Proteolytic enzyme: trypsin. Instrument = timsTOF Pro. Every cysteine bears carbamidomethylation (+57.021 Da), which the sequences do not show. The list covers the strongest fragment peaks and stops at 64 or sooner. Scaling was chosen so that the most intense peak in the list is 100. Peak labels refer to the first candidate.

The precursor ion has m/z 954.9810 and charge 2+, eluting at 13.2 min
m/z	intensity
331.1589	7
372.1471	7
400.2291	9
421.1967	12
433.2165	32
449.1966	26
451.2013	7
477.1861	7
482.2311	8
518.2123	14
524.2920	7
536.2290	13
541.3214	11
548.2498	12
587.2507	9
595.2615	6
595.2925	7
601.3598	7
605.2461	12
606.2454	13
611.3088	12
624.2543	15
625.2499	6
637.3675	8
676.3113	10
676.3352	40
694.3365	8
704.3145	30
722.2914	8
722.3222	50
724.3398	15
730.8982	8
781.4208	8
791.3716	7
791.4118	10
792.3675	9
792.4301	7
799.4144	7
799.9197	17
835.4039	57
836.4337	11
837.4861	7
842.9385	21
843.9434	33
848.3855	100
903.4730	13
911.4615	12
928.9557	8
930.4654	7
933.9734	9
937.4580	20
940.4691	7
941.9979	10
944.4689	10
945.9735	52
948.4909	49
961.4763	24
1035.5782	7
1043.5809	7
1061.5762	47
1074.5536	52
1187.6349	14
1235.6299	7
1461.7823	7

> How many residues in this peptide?
18 residues long.

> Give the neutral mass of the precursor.
Using (m/z − 1.00728) × 2, the mass is 1907.947 Da.

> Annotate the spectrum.
y4 433.2165 | y5 548.2498 | y6 676.3352 | y7 791.3716 | y8 848.3855 | y9 961.4763 | y10 1074.5536 | y11 1187.6349 | y14++ 730.8982 | y15++ 799.4144 | y16++ 842.9385 | y17++ 911.4615 | b4 449.1966 | b5 536.2290 | b7 722.3222 | b8 835.4039 | b9 948.4909 | b10 1061.5762 | b5-H2O 518.2123 | b6-H2O 605.2461 | b7-H2O 704.3145 | b9-H2O 930.4654 | b10-H2O 1043.5809 | a4 421.1967 | parent-H2O++ 945.9735 | internal KDS 331.1589

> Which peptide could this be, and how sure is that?
SHSHSSVILIGDKDSNGR [very high]